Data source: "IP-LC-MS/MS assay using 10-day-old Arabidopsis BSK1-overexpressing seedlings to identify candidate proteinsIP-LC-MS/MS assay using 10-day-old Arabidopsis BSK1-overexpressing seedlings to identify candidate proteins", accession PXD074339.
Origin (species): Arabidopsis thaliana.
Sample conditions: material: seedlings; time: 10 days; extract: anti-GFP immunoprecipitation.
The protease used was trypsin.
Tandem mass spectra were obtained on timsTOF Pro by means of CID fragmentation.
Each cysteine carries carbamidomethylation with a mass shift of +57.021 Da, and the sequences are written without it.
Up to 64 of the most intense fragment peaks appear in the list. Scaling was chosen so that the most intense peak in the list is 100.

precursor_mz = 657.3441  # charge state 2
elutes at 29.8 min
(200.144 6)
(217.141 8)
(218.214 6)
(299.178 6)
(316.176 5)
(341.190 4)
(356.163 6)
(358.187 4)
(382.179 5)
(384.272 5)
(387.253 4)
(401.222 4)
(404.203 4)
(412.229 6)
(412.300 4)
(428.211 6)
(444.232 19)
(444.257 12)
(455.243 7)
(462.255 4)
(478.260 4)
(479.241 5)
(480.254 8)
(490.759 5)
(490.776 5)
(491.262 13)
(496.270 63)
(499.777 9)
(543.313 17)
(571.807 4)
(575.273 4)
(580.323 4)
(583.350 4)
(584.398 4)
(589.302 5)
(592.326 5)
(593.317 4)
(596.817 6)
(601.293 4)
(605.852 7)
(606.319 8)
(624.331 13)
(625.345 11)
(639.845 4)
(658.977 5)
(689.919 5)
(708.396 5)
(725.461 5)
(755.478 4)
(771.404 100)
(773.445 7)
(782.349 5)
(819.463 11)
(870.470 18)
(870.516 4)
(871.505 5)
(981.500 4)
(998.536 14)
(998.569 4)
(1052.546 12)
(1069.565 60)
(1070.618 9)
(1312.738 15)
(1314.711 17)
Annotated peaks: 496.270 is y4+, 624.331 is y5+ +Q, 771.404 is y6+ +F, 870.470 is y7+ +V, 998.536 is y8+ +Q, 499.777 is y8++, 1069.565 is y9+ +A, 316.176 is b3+ +MIA, 444.232 is b4+ +Q, 543.313 is b5+ +V, 382.179 is y3-NH3+, 478.260 is y4-H2O+, 479.241 is y4-NH3+, 606.319 is y5-H2O+, 981.500 is y8-NH3+, 490.759 is y8-H2O++, 491.262 is y8-NH3++, 1052.546 is y9-NH3+, 217.141 is a2+, 299.178 is int(AQV)
Candidate peptides:
1. MIAQVFQPSHR [0.99]
Modifications: none
Chemical formula: C58H92N18O15S
Calculated monoisotopic mass: 1312.6710 Da
Error: +2.0 ppm
Intensity explained: 60%
Bond coverage: 6 of 10
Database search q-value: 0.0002
Residues the ladder does not order: M1-I2, P8-R11